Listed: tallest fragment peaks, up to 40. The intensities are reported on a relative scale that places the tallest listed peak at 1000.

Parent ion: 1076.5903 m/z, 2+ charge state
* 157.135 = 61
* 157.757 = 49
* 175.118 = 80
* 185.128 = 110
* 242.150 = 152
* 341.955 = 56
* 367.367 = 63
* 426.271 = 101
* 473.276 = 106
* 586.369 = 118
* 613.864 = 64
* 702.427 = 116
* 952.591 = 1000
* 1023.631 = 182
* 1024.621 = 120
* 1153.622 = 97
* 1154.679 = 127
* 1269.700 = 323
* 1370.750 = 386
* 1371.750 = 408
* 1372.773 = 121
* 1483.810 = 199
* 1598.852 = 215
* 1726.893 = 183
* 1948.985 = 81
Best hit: LALQQDLTS[Formyl]MAPGLVIQAVR
P(correct): 90%
PTMs: formylation on S9
Elemental formula: C94H162N26O29S
Monoisotopic mass: 2151.1722 Da
Share of listed intensity explained: 83%
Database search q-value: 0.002
Protein match: Erlin-2 (ERLIN2, O94905)
Position in protein: 150-169
Precursor neutral mass: 2151.166 Da
Peaks accounted for: a2 at 157.135; y1 at 175.118; b2 at 185.128; internal-LQ at 242.150; b4 at 426.271; y4 at 473.276; y5 at 586.369; y9 at 952.591; y10 at 1023.631; y11 at 1154.679; y12 at 1269.700; y13 at 1370.750; y13 13C at 1371.750; y14 at 1483.810; y15 at 1598.852; y16 at 1726.893

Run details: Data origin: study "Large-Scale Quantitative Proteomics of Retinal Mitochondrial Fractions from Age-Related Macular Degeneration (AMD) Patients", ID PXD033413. Source species: Homo sapiens. The sample: material: retinal pigment epithelium, organelle-enriched fraction; clinical group: no AMD (Minnesota Grading System stage 1). The digestion used trypsin. MS instrument: Orbitrap Fusion Lumos.